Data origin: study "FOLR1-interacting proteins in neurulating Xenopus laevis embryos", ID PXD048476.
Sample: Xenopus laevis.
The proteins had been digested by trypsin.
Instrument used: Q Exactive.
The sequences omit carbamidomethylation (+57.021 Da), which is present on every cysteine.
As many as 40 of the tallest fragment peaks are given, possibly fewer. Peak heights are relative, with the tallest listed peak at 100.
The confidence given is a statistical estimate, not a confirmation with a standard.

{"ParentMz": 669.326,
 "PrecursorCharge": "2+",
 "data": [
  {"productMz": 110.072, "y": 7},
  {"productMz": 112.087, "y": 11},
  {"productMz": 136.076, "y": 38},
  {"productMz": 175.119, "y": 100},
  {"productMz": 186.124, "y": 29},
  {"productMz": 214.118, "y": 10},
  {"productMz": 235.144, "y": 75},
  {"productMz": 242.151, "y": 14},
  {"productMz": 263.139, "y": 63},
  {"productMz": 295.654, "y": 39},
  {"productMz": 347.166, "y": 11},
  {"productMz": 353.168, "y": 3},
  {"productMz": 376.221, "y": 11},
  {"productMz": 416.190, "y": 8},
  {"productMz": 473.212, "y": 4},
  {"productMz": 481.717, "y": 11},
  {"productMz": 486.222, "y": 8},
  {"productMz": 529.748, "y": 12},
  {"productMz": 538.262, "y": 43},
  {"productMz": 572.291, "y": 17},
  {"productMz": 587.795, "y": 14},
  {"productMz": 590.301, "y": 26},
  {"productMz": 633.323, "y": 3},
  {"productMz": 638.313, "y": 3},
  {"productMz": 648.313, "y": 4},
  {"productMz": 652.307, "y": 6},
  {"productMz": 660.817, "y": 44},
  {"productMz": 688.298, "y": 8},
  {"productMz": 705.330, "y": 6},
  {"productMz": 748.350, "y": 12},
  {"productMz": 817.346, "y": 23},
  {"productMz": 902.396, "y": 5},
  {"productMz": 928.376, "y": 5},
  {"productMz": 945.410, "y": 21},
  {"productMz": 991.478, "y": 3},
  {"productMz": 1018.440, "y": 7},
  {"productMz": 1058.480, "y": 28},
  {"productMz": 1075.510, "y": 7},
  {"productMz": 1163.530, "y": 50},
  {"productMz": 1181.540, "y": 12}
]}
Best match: YVLQEDSRGDR, 99%
PTMs: none
Elemental formula: C55H88N18O21
Calculated mass: 1336.6371 Da
Explained intensity: 88%
Taxon: Xenopus laevis
Stretches of unproven order: Q4-E5, S7-R8, G9-D10
Annotated peaks:
immonium R-NH3: 112.087
immonium Y: 136.076
y1: 175.119
a2: 235.144
internal-LQ: 242.151
b2: 263.139
y5++: 295.654
y3: 347.166
y6++: 353.168
b3: 376.221
internal-DSRG: 416.190
y8++: 481.717
internal-LQED: 486.222
y9-NH3++: 529.748
y9++: 538.262
y5-H2O: 572.291
y10++: 587.795
y5: 590.301
b5: 633.323
prec-NH3++: 660.817
y6-NH3: 688.298
y6: 705.330
b6: 748.350
y7-NH3: 817.346
y8-NH3: 945.410
b8: 991.478
y9-NH3: 1058.480
y9: 1075.510
b10: 1163.530